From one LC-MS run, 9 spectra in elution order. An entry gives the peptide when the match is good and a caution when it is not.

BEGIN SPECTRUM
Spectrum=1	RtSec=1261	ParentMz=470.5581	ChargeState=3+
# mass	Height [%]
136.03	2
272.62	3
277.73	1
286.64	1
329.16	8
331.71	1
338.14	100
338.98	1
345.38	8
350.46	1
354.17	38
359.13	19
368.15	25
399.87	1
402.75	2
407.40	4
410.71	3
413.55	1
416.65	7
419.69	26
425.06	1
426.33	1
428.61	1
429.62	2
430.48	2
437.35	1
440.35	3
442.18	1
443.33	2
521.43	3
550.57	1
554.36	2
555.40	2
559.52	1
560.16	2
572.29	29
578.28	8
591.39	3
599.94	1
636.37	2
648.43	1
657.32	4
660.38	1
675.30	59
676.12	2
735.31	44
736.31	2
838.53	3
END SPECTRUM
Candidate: SRN[Deamidated]GGVYPGTSGEK 85%
Theoretical neutral mass: 1408.6583 Da; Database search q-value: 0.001
Interpreted peaks: 136.03 = Imm-Y; 329.16 = y7-H2O^2; 338.14 = y7^2; 359.13 = b3; 368.15 = b7^2; 410.71 = y8-H2O^2; 416.65 = b8^2; 419.69 = y8^2; 554.36 = b6-H2O; 572.29 = b6; 578.28 = y6; 657.32 = y7-H2O; 675.30 = y7; 676.12 = y7+i; 735.31 = b7; 736.31 = b7+i; 838.53 = y8

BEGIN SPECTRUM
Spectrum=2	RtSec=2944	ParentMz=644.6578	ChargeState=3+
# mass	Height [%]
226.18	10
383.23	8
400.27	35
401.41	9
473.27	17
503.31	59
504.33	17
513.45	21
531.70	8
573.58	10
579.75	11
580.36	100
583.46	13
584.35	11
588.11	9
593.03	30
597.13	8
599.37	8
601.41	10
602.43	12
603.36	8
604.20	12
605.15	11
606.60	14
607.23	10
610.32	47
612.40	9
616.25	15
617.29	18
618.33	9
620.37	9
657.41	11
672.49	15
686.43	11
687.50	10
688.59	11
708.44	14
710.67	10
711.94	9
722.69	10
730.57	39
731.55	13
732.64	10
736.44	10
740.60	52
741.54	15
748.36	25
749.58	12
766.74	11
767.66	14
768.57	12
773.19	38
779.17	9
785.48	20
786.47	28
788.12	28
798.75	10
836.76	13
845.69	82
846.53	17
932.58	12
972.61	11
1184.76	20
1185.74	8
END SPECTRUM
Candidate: NKN[Deamidated]DFKPDTMINLPQR 75%; else N[Deamidated]KNDFKPDTMINLPQR 20%
Interpreted peaks for the first candidate: 400.27 = y3; 401.41 = y3+i; 473.27 = b4; 513.45 = y4; 531.70 = b9^2; 593.03 = y10^2; 597.13 = b10^2; 620.37 = b5; 710.67 = b12^2; 730.57 = y12^2; 740.60 = y6; 741.54 = y6+i; 788.12 = y13^2; 845.69 = y14^2; 972.61 = y8; 1184.76 = y10; 1185.74 = y10+i

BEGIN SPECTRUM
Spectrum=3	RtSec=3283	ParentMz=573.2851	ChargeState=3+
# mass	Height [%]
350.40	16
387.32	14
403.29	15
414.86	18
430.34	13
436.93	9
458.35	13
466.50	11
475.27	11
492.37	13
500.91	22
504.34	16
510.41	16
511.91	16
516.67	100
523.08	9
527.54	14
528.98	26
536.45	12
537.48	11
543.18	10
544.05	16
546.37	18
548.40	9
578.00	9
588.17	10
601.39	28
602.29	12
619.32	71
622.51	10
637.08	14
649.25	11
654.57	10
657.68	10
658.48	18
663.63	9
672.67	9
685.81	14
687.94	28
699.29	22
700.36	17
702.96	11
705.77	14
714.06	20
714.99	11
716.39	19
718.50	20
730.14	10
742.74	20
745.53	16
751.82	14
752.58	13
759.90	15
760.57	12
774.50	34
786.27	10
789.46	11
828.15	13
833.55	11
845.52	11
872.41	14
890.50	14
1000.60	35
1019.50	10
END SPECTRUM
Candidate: C[Propionamide]VIALQEGDVDTLDR 70%
Interpreted peaks: 387.32 = b3; 403.29 = y3; 414.86 = b7^2; 458.35 = b4; 500.91 = b9^2; 504.34 = y4; 510.41 = y9^2; 619.32 = y5; 658.48 = b12^2; 699.29 = b6; 718.50 = y6; 833.55 = y7; 890.50 = y8; 1000.60 = b9; 1019.50 = y9

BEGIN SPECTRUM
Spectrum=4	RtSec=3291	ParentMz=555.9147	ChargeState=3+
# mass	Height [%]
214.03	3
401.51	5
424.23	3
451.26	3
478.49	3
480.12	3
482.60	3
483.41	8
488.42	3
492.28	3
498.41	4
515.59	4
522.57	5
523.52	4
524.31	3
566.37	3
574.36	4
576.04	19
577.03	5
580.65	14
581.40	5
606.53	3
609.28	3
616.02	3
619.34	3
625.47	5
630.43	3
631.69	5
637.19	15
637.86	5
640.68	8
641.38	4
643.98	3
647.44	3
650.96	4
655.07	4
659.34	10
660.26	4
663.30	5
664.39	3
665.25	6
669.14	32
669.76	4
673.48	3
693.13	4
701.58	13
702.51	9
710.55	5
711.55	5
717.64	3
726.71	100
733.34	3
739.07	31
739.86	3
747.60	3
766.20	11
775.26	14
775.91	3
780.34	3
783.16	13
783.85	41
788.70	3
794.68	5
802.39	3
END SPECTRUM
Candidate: VNDGEWYHVDFQ[Deamidated]R 95%
Theoretical neutral mass: 1664.7219 Da; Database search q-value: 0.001
Interpreted peaks: 214.03 = b2; 451.26 = y3; 566.37 = y4; 576.04 = y8^2; 640.68 = y9^2; 665.25 = y5; 669.14 = y10^2; 726.71 = y11^2; 775.26 = y12-H2O^2 or y12-NH3^2; 783.85 = y12^2; 802.39 = y6

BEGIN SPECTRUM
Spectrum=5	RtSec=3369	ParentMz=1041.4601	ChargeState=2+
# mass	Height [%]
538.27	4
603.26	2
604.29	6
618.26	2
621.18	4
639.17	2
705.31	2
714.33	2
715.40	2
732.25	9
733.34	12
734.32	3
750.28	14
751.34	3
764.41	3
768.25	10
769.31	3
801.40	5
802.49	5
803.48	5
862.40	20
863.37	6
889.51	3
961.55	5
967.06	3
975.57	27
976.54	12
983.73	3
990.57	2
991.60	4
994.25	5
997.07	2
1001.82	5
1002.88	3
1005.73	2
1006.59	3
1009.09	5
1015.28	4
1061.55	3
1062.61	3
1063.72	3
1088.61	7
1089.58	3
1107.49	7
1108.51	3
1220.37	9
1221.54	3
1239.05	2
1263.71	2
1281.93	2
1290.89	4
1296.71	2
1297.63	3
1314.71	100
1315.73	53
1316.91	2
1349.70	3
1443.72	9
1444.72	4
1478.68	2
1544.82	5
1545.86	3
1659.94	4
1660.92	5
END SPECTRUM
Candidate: N[Deamidated]SGYDTEPEIIEETNVDR 98%
Theoretical neutral mass: 2080.9073 Da; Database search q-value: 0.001
Interpreted peaks: 538.27 = b5; 604.29 = y5; 621.18 = b6-H2O; 639.17 = b6; 715.40 = y6-H2O; 733.34 = y6; 734.32 = y6+i; 750.28 = b7-H2O; 768.25 = b7; 769.31 = b7+i; 862.40 = y7; 863.37 = y7+i; 975.57 = y8; 976.54 = y8+i; 994.25 = b9; 1088.61 = y9; 1107.49 = b10; 1108.51 = b10+i; 1220.37 = b11; 1221.54 = b11+i; 1296.71 = y11-H2O; 1297.63 = y11-NH3; 1314.71 = y11; 1315.73 = y11+i; 1349.70 = b12; 1443.72 = y12; 1444.72 = y12+i; 1478.68 = b13; 1544.82 = y13; 1545.86 = y13+i

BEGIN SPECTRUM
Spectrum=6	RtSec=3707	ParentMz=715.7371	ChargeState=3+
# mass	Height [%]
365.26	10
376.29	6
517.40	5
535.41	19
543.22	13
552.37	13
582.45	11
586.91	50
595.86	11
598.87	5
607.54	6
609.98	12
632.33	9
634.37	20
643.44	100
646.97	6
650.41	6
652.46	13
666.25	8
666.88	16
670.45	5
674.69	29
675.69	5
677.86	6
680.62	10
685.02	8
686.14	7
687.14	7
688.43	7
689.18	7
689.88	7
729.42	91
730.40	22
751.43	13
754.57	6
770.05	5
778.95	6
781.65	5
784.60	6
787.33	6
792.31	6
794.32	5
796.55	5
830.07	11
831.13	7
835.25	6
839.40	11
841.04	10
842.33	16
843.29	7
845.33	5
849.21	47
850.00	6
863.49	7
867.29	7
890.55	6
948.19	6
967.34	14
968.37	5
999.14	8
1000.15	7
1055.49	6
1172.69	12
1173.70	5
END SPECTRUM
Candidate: PPQDPVPVSSVSLIPPPPPPK 90%
Theoretical neutral mass: 2144.1881 Da; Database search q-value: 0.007
Interpreted peaks: 365.26 = y7^2; 535.41 = y5; 543.22 = b11-H2O^2; 552.37 = b11^2; 586.91 = b12-H2O^2; 595.86 = b12^2; 632.33 = y6; 634.37 = b6; 643.44 = b13-H2O^2; 652.46 = b13^2; 729.42 = y7; 730.40 = y7+i; 842.33 = y8; 843.29 = y8+i

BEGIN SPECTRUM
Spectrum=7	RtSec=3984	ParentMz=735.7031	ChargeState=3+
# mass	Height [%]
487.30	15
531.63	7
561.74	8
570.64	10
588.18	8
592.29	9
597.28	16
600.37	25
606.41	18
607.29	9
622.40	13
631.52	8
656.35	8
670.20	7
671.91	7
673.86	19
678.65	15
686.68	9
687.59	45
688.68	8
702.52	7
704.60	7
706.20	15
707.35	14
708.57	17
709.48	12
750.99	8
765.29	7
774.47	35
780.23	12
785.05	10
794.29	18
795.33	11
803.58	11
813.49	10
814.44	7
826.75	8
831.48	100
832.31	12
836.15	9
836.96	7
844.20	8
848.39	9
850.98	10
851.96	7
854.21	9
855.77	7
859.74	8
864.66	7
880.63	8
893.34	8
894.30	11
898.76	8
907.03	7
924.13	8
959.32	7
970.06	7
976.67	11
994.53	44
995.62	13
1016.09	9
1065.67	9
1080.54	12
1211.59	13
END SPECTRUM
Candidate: K[Formyl]HEALMSDLSAYGSSIQALR 45%; else [Formyl]-KHEALMSDLSAYGSSIQALR 40%
Interpreted peaks for the first candidate: 487.30 = y4; 561.74 = b10-H2O^2; 597.28 = b11-H2O^2; 600.37 = y5; 606.41 = b11^2; 687.59 = y6 or b12^2; 750.99 = b14-H2O^2; 774.47 = y7; 803.58 = b15^2; 813.49 = y8-H2O; 831.48 = y8; 832.31 = y8+i; 850.98 = b16-H2O^2; 924.13 = b17^2; 994.53 = y9; 995.62 = y9+i; 1016.09 = b19^2 or y19-H2O^2; 1065.67 = y10; 1211.59 = b11

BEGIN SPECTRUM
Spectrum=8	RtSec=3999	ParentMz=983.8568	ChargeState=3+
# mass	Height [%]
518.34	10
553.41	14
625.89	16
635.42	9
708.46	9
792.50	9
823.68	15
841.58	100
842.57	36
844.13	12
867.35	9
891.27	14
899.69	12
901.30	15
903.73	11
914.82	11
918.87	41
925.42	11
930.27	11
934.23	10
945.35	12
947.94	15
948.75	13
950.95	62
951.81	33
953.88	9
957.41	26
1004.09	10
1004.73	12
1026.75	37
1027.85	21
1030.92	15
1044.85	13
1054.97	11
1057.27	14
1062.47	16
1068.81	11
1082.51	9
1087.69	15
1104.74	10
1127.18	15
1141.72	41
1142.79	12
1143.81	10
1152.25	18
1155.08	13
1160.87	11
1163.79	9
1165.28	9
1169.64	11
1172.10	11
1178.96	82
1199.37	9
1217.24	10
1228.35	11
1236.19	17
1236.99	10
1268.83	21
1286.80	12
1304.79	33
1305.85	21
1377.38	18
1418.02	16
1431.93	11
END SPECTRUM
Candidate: VPGPKDPAELTYYTLYN[Deamidated]GKPLLGTAAAK 90%
Theoretical neutral mass: 2948.5535 Da; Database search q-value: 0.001
Interpreted peaks: 518.34 = y6; 553.41 = b11^2; 823.68 = b15^2 or y9-H2O; 841.58 = y9; 842.57 = y9+i; 918.87 = y26^3; 950.95 = y27^3; 1004.73 = b10; 1026.75 = y11; 1027.85 = y11+i; 1087.69 = b11-H2O; 1141.72 = y12; 1142.79 = y12+i; 1178.96 = y22^2; 1236.19 = y23^2 or b23-H2O^2; 1268.83 = b12; 1286.80 = y13-H2O or b24-H2O^2; 1304.79 = y13; 1305.85 = y13+i; 1377.38 = y26^2; 1418.02 = y14; 1431.93 = b13

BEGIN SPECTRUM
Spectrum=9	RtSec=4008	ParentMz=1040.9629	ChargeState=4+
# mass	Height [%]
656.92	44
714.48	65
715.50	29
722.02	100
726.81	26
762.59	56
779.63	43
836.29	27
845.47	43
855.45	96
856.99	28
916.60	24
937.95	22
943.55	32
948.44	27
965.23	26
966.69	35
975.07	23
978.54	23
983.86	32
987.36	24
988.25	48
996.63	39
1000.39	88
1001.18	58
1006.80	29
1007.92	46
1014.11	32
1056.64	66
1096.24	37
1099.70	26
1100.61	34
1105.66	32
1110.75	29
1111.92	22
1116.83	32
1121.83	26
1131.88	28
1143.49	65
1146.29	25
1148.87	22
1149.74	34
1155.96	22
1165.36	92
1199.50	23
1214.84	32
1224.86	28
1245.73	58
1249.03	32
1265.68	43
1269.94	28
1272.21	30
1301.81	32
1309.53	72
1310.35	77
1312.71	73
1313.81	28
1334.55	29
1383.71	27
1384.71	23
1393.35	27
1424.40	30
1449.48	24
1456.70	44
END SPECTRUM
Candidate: EPISQTTDDILVASAEC[Carbamidomethyl]PSDDEDIDPC[Carbamidomethyl]EPSSGGLANPTR picked at isotope +2 90%
Theoretical neutral mass: 4157.8165 Da
Interpreted peaks: 836.29 = y16^2 or b16^2; 987.36 = b9; 1007.92 = b19^2; 1056.64 = y11; 1100.61 = b10; 1116.83 = y21^2; 1165.36 = y22^2; 1301.81 = b24^2; 1309.53 = y24^2; 1312.71 = b12; 1313.81 = b12+i; 1383.71 = b13; 1384.71 = b13+i; 1424.40 = y27^2

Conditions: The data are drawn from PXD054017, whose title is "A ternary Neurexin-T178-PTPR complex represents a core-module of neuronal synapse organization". Species listed for the study: Mus musculus and Rattus norvegicus. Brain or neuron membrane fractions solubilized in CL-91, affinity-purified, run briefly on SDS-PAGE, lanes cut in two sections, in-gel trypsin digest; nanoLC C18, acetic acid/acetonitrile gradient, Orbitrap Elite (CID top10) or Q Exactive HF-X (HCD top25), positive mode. The protease used was trypsin. Fragment ions were generated by CID. Low-resolution MS/MS; allow 0.5 m/z on fragment masses.